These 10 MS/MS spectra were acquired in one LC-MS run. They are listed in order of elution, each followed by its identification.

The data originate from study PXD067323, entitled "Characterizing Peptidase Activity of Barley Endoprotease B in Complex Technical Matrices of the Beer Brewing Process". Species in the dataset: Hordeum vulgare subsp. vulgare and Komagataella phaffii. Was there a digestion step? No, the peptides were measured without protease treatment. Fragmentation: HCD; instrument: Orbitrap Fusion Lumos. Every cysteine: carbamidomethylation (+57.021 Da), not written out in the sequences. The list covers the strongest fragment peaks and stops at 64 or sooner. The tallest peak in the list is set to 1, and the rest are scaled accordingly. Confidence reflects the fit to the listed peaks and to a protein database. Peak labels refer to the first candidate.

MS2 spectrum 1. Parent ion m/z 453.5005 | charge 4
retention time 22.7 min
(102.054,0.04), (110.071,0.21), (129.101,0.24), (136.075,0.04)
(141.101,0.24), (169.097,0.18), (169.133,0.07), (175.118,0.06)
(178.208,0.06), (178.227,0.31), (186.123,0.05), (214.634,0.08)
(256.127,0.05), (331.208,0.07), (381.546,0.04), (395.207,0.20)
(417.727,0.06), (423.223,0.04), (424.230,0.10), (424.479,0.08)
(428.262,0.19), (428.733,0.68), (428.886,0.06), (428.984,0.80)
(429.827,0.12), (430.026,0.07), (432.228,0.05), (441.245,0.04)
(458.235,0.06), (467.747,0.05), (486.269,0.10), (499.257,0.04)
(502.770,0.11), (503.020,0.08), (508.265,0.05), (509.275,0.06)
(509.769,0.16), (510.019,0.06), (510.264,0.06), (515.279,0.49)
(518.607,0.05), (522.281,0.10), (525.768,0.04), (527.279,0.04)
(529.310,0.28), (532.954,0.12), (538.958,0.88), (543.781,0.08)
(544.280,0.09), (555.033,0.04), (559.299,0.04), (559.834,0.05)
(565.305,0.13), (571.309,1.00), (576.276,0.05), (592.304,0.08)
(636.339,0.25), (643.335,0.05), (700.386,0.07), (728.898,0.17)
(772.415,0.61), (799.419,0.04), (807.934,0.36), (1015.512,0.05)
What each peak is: y1 +R 175.118 | y3 +GV 331.208 | y4 +P 428.262 | y4^2 214.634 | y5 +T 529.310 | y8^2 +RDD 458.235 | y9^2 +K 522.281 | y10^3 +V 381.546 | y11^2 +E 636.339 | y12^2 +K 700.386 | y13^2 +G 728.898 | y13^3 486.269 | y14^2 +S 772.415 | y14^3 515.279 | y15^2 +A 807.934 | y15^3 538.958 | y16^3 +P 571.309 | y16^4 428.733 | y15-NH3^2 799.419 | a2 169.133 | internal PA-CO 141.101 | internal PA 169.097 | internal GK 186.123 | internal PAS 256.127 | internal PASGK 441.245 | immonium E 102.054 | y16^4 isotope 428.984
Call: VPASGKEVKRDDTPGVR [99%]
Precursor error: +1.8 ppm

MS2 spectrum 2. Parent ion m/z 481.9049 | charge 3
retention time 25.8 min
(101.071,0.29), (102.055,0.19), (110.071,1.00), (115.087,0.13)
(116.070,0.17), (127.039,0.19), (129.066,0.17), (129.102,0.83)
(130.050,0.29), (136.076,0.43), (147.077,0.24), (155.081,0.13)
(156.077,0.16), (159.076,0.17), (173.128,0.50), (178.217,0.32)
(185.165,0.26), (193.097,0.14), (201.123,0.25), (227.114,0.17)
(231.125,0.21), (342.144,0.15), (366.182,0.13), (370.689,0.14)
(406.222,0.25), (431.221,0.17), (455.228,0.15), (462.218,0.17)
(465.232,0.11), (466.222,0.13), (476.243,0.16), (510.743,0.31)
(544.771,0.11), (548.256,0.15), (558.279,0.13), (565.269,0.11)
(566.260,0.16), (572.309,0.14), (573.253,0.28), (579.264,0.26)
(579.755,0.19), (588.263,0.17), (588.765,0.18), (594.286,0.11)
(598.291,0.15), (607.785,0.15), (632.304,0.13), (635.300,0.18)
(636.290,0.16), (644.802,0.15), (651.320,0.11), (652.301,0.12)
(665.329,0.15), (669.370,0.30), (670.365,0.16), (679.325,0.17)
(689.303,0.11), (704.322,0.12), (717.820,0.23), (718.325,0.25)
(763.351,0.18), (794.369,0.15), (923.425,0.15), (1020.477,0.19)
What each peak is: y2 +HA 227.114 | y3 +D 342.144 | y4 +L 455.228 | y9 923.425 | y9^2 462.218 | y10 +P 1020.477 | y10^2 510.743 | y11^2 +H 579.264 | b2 +TG 159.076 | b9^2 431.221 | y5-H2O 565.269 | y5-NH3 566.260 | b4-H2O 406.222 | internal LDH 366.182 | immonium Q 101.071 | immonium H 110.071
Call: TGKHPPGADQLDHA [99%]
Precursor error: +1.8 ppm

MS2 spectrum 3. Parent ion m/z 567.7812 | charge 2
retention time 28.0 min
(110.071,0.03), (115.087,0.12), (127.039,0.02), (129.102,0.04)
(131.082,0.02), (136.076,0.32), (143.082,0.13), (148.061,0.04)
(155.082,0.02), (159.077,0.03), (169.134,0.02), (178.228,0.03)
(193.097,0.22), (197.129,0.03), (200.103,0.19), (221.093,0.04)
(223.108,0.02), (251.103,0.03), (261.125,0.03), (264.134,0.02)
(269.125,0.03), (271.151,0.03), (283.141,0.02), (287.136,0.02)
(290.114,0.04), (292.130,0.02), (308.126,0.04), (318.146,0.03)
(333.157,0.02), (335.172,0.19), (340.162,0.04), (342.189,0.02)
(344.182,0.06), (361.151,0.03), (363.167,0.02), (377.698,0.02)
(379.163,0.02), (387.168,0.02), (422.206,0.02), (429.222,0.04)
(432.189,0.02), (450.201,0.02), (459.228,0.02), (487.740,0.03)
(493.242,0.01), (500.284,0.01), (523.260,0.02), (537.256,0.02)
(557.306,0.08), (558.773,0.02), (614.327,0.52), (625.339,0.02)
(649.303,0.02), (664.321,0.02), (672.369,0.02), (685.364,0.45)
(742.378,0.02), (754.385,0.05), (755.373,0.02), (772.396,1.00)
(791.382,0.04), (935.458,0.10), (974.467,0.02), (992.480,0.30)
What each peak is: y1 +E 148.061 | y3 +PV 344.182 | y4 +R 500.284 | y5 +G 557.306 | y6 +G 614.327 | y7 +A 685.364 | y8 +S 772.396 | y9 +Y 935.458 | y10 +G 992.480 | b2 +AA 143.082 | b3 +G 200.103 | b4 +Y 363.167 | b5 +S 450.201 | b9 791.382 | y8-H2O 754.385 | y8-NH3 755.373 | y8-H2O^2 377.698 | y9-H2O^2 459.228 | y10-H2O 974.467 | y10-H2O^2 487.740 | y11-H2O^2 523.260 | b5-H2O 432.189 | a2 115.087 | a4 335.172 | a5 422.206 | p-H2O^2 558.773 | internal SA-CO 131.082 | internal SA 159.077 | internal PV-CO 169.134 | internal GY-CO 193.097 | internal PV 197.129 | internal GY 221.093 | internal YS-CO 223.108 | internal YS 251.103 | internal GGR 271.151 | internal GYS-H2O 290.114 | internal AGY 292.130 | internal GYS 308.126 | internal AGGR 342.189 | internal AGYS 379.163 | immonium Y 136.076
Call: AAGYSAGGRPVE [99%]
Precursor error: +1.2 ppm

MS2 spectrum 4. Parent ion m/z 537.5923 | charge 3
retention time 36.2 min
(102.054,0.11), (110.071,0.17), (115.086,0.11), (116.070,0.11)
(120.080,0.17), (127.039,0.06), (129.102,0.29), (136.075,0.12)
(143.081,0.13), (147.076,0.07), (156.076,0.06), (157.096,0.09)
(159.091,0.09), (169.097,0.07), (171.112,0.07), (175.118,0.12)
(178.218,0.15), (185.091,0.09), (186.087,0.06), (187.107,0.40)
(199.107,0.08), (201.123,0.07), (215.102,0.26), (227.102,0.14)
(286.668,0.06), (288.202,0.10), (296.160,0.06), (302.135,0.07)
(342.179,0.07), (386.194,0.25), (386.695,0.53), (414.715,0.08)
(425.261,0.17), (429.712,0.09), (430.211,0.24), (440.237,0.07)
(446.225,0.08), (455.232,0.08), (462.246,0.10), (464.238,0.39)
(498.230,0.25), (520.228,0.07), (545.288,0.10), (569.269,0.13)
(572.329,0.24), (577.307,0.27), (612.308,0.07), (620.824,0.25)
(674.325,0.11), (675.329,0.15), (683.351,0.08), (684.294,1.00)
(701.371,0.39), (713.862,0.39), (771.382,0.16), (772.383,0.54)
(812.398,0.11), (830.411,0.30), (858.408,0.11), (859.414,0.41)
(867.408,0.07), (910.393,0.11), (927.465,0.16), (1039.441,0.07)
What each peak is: y1 +R 175.118 | y2 +I 288.202 | y3 +H 425.261 | y4 +F 572.329 | y4^2 286.668 | y5 +E 701.371 | y6 +E 830.411 | y7 +P 927.465 | y7^2 464.238 | b4 498.230 | b5 +A 569.269 | b6 +D 684.294 | b8 +PE 910.393 | b9 +E 1039.441 | y6-H2O 812.398 | y7-H2O^2 455.232 | immonium E 102.054 | immonium H 110.071 | immonium F 120.080
Call: RPEDADPEEFHIR [99%]
Precursor error: +4.1 ppm

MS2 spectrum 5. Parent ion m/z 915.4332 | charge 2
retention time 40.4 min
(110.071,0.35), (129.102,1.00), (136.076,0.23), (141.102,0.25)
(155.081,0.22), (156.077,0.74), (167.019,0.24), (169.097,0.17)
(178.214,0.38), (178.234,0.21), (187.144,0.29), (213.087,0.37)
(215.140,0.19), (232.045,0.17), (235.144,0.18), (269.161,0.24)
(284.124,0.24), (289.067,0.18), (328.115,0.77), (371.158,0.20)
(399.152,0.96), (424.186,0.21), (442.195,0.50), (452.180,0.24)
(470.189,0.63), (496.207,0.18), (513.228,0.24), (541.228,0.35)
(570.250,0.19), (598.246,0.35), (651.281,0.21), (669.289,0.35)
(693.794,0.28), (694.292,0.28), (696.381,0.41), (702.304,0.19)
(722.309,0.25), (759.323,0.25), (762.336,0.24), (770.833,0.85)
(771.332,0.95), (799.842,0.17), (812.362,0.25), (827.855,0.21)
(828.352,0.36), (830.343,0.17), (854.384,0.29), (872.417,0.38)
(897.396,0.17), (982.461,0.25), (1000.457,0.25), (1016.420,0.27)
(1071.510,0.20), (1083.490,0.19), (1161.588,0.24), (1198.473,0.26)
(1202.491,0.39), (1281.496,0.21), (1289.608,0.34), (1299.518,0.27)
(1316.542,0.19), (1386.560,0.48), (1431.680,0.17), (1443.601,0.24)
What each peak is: y13 1161.588 | y15 +GA 1289.608 | y17 +AA 1431.680 | b2 +AP 169.097 | b3 +D 284.124 | b4 +D 399.152 | b5 +A 470.189 | b6 +A 541.228 | b7 +G 598.246 | b8 +A 669.289 | b15 1198.473 | b16 +T 1299.518 | b18^2 +KI 770.833 | b5-H2O 452.180 | b8-H2O 651.281 | b16-H2O 1281.496 | b18-NH3^2 762.336 | b19-H2O^2 812.362 | a2 141.102 | a4 371.158 | a5 442.195 | a7 570.250 | internal PDD 328.115 | b18^2 isotope 771.332
Call: APDDAAGAGGAGGDDTKITIG [98%]
Precursor error: +4.3 ppm

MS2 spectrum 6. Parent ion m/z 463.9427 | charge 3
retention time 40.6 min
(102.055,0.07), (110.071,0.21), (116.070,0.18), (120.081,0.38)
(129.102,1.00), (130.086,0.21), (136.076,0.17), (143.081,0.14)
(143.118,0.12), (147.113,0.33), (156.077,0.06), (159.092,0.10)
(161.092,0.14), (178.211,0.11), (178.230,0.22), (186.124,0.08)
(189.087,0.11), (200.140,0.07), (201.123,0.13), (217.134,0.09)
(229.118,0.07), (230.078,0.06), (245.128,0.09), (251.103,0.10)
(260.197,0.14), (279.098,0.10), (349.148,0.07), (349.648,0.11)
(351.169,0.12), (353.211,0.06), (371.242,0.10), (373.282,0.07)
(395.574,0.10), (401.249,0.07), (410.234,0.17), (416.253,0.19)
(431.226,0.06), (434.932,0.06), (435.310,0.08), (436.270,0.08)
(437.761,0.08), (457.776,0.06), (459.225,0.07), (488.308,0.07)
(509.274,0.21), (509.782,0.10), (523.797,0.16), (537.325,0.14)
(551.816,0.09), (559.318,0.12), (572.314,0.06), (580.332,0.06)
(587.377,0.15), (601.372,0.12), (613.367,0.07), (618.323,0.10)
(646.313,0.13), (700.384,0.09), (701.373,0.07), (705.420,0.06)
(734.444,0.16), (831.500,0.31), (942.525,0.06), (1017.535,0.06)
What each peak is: y1 +K 147.113 | y2 +L 260.197 | y3 +I 373.282 | y4 +D 488.308 | y5 +V 587.377 | y6 +F 734.444 | y7 +P 831.500 | y7^2 416.253 | y10^2 +GGK 537.325 | y11^2 +K 601.372 | y11^3 401.249 | y12^3 +T 434.932 | b2 +ST 189.087 | b3^2 +K 159.092 | b5 +GG 431.226 | b6 +K 559.318 | b10 1017.535 | b10^2 509.274 | y1-H2O 129.102 | y1-NH3 130.086 | a2 161.092 | internal KGGK 371.242 | internal PFVD 459.225 | immonium F 120.081
Call: STKGGKPFVDILK [99%]
Precursor error: +2.5 ppm

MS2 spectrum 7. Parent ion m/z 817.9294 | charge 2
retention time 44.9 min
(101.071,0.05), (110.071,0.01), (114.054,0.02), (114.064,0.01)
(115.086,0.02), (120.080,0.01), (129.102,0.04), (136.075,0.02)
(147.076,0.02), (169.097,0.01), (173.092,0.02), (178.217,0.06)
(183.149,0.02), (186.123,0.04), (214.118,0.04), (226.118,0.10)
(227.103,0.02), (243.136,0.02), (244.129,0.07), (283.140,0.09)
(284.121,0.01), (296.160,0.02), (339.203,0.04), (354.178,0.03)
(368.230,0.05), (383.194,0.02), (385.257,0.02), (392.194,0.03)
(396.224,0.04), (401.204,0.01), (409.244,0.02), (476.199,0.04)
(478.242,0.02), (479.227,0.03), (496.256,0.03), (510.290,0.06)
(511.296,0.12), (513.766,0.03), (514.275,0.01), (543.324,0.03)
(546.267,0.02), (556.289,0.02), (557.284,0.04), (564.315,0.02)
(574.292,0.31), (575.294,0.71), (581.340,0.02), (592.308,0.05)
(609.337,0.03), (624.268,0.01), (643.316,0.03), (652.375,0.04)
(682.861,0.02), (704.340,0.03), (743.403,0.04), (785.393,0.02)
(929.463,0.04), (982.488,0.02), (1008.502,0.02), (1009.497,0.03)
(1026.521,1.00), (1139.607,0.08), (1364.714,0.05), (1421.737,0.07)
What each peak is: y3 +PLR 385.257 | y5 +GT 543.324 | y7 +AE 743.403 | y9 +GE 929.463 | y10 +P 1026.521 | y10^2 513.766 | y11 +I 1139.607 | y13 +PQ 1364.714 | y13^2 682.861 | y14 +G 1421.737 | b2 +NV 214.118 | b5 +GPQ 496.256 | b6 +I 609.337 | y3-NH3 368.230 | y10-H2O 1008.502 | y10-NH3 1009.497 | b5-H2O 478.242 | b5-NH3 479.227 | b6-NH3 592.308 | a2 186.123 | a6 581.340 | internal PQ 226.118 | internal GPQ 283.140 | internal PQI 339.203 | internal GPQI 396.224 | immonium Q 101.071
Call: NVGPQIPGEAEGTPLR [99%]
Precursor error: +1.1 ppm

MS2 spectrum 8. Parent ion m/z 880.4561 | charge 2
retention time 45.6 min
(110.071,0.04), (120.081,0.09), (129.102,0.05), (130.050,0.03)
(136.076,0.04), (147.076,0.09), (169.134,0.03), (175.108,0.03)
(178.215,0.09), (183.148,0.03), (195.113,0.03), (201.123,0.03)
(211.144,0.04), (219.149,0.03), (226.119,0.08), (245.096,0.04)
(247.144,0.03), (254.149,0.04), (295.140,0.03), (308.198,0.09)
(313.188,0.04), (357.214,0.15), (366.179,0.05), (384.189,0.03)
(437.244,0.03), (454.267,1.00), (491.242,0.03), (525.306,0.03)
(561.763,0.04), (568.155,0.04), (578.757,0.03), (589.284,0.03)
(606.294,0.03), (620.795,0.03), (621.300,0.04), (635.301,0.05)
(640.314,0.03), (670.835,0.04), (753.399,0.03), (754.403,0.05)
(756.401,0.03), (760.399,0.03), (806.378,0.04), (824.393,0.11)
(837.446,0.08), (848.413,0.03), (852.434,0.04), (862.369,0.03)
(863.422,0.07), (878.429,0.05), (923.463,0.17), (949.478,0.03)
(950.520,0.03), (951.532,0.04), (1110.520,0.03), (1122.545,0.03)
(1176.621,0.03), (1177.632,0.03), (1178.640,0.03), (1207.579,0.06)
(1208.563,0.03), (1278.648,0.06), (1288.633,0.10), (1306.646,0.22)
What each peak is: y1 +Q 147.076 | y3 +PL 357.214 | y4 +P 454.267 | y5 +A 525.306 | y9 837.446 | b8 760.399 | b9 +Y 923.463 | b14 1306.646 | y1-NH3 130.050 | y4-NH3 437.244 | b14-H2O 1288.633 | a2 169.134 | a14 1278.648 | internal PL-CO 183.148 | internal PP 195.113 | internal PL 211.144 | internal PPL 308.198 | internal PSK 313.188 | internal PGGTA 384.189 | immonium F 120.081 | immonium Y 136.076
Call: VPSKGGSFYPGGTAPPLQ [90%]
Precursor error: +2.0 ppm

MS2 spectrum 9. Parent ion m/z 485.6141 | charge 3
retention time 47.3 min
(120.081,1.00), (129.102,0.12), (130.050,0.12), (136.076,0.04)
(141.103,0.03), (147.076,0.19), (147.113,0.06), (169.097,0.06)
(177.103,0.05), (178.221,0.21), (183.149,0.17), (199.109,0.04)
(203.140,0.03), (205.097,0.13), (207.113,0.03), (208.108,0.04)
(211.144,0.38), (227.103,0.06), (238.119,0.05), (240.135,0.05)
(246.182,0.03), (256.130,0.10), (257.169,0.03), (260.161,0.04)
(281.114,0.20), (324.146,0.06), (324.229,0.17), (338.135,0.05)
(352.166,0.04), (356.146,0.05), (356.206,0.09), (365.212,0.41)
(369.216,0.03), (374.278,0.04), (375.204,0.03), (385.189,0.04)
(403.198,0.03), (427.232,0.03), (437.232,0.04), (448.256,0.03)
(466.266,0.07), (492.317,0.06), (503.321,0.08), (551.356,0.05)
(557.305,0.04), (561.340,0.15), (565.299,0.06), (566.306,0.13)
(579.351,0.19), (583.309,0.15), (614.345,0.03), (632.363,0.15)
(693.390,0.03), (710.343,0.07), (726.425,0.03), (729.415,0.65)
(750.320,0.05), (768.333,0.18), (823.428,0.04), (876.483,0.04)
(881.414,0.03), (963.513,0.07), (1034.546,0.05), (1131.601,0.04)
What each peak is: y1 +K 147.113 | y2 +V 246.182 | y3 +K 374.278 | y4 +E 503.321 | y5 +E 632.363 | y6 +P 729.415 | y6^2 365.212 | y7 +F 876.483 | y8 +S 963.513 | y9 +A 1034.546 | y10 +P 1131.601 | y10^2 566.306 | b2 +PL 211.144 | b3 +I 324.229 | b5 +PA 492.317 | b6 +S 579.351 | b7 +F 726.425 | y1-H2O 129.102 | y5-H2O 614.345 | y6-H2O^2 356.206 | y10-H2O^2 557.305 | b6-H2O 561.340 | a2 183.149 | a6 551.356 | internal PA-CO 141.103 | internal PA 169.097 | internal PE-CO 199.109 | internal PE 227.103 | internal PAS-H2O 238.119 | internal PAS 256.130 | internal PEE-H2O 338.135 | internal PEE 356.146 | internal IPAS 369.216 | internal PASF 403.198 | internal PEEKV 583.309 | immonium F 120.081
Call: PLIPASFPEEKVK [99%]
Precursor error: +1.7 ppm

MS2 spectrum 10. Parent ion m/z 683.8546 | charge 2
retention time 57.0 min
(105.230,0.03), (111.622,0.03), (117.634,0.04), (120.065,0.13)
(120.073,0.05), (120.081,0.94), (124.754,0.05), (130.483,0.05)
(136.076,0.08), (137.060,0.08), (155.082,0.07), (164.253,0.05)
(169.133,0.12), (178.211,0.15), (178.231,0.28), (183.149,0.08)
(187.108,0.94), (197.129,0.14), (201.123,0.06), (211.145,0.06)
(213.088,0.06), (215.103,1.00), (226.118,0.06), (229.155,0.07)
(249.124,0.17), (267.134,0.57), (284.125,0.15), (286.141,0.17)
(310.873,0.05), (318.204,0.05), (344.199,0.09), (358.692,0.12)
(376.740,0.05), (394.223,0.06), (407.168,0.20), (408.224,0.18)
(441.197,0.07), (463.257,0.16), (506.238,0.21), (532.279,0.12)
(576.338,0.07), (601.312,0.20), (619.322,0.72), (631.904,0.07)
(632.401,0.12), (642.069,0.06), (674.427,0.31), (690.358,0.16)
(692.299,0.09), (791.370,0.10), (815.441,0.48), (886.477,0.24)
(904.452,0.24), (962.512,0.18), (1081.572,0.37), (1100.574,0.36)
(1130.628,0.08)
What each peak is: y1 +T 120.065 | y2 +F 267.134 | y4 +PV 463.257 | y5 +L 576.338 | y10 1081.572 | b2 +DV 215.103 | b3 +A 286.141 | b7 692.299 | b8 +V 791.370 | b9 +L 904.452 | b11 +PV 1100.574 | y2-H2O 249.124 | y10-H2O^2 532.279 | a2 187.108 | internal PG 155.082 | internal PV-CO 169.133 | internal LP-CO 183.149 | internal PV 197.129 | internal LP 211.145 | internal APG 226.118 | internal PVF 344.199 | internal PGDH 407.168 | internal PGDHV 506.238 | internal PGDHVL 619.322 | immonium F 120.081
Call: DVAPGDHVLPVFT [99%]
Precursor error: +1.3 ppm